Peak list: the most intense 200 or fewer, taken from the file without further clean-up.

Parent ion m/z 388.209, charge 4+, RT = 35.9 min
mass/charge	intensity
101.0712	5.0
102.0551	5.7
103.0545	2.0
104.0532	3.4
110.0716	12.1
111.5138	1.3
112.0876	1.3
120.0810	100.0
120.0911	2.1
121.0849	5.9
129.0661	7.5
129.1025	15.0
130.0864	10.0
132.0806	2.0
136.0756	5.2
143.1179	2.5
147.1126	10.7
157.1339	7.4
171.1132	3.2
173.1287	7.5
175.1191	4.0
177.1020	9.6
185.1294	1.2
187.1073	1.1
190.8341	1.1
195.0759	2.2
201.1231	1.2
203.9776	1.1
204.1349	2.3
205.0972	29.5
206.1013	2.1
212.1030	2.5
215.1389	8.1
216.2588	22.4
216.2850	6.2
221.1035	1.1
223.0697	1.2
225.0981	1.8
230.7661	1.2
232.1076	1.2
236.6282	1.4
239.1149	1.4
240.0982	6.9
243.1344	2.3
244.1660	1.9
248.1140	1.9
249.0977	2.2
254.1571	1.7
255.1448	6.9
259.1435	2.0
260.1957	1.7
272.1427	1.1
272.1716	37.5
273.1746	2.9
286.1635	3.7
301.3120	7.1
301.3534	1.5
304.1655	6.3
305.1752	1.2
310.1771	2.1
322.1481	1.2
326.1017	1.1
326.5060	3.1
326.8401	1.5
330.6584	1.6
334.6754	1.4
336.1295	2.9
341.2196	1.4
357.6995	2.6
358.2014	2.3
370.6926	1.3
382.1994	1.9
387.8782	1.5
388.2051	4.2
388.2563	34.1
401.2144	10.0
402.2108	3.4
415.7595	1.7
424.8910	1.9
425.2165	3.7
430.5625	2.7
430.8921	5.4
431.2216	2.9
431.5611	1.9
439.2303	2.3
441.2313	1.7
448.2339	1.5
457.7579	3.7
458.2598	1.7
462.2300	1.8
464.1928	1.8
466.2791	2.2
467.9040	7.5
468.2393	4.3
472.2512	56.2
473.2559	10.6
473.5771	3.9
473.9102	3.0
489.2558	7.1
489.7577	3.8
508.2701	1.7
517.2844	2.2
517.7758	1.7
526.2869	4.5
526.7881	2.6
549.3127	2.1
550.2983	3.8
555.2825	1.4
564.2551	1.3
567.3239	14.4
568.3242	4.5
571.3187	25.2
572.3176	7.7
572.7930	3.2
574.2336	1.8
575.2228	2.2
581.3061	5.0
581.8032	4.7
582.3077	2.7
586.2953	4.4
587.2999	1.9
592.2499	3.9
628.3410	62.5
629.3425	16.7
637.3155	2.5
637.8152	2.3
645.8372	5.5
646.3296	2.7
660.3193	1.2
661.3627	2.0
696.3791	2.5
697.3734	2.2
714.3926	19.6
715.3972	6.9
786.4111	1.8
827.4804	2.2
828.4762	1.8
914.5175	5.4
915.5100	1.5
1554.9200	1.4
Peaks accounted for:
| m/z | ion |
|---|---|
| 147.11 | y1 |
| 310.18 | y2 |
| 466.28 | y3 |
| 567.32 | y4 |
| 714.39 | y5 |
| 357.70 | y5^2 |
| 827.48 | y6 |
| 914.52 | y7 |
| 457.76 | y7^2 |
| 526.29 | y8^2 |
| 243.13 | b2 |
| 129.10 | y1-18 |
| 130.09 | y1-17 |
| 549.31 | y4-18 |
| 550.30 | y4-17 |
| 696.38 | y5-18 |
| 697.37 | y5-17 |
| 517.28 | y8-18^2 |
| 517.78 | y8-17^2 |
| 581.31 | y9-18^2 |
| 645.84 | y10-17^2 |
| 215.14 | a2 |
| 388.21 | prec^4 |
| 101.07 | Imm-Q |
| 102.06 | Imm-E |
| 110.07 | Imm-H |
| 112.09 | Imm-R-17 |
| 120.08 | Imm-F |
| 136.08 | Imm-Y |
| 121.08 | Imm-F isotope |
| 358.20 | y5^2 isotope |
| 458.26 | y7^2 isotope |
| 526.79 | y8^2 isotope |
| 568.32 | y4 isotope |
| 581.80 | y9-18^2 isotope |
| 582.31 | y9-18^2 2nd isotope |
| 715.40 | y5 isotope |
| 828.48 | y6 isotope |
Possible sequences:
  LEQQHSLFTRYK (prob. 99%)
Calculated mass: 1548.8049 Da
Protein match: Sphingomyelin phosphodiesterase 3 (Smpd3, Q9JJY3)
Position in protein: 520-531
Species: Mus musculus
Residues whose order the peaks leave open: L1-E2

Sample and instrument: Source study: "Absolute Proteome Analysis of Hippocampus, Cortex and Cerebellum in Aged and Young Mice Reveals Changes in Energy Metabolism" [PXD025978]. Source species: Mus musculus. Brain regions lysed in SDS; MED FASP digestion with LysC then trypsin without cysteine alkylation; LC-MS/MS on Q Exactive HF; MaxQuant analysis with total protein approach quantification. Sample conditions: strain: C57BL/10J; extract: SDS lysate, MED FASP LysC and trypsin digest. The digestion used trypsin. Fragment spectra were generated by HCD and measured on Q Exactive HF.